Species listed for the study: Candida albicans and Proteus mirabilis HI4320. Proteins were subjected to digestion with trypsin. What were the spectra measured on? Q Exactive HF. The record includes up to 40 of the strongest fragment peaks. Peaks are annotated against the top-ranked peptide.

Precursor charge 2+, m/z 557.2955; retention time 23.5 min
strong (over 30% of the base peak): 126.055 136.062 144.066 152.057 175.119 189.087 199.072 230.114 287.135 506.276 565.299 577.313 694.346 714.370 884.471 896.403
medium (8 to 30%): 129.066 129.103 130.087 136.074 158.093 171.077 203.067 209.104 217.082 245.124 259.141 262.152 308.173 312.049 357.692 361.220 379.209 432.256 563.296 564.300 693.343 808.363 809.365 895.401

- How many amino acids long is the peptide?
  Its length is 10 residues.

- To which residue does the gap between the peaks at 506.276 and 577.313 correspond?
  The gap comes to 71.037. The residue that fits is alanine (A), residue mass 71.037.

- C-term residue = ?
  Arginine, i.e. R.

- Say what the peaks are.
  175.119: y1; 506.276: y4; 577.313: y5; 714.370: y6; 357.692: y6++; 884.471: y8; 230.114: b2; 287.135: b3; 158.093: y1-NH3; 259.141: a3; 308.173: internal-GLH; 379.209: internal-GLHA

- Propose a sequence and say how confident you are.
  TQGLHAMVTR
Estimated confidence: almost certain

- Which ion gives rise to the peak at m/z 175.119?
  m/z 175.119 is labelled y1, which refers to the last residue (R), charge 1+.

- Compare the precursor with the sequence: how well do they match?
  Calc. m/z 557.2953, error +0.3 ppm.

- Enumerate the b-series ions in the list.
  b2 and b3.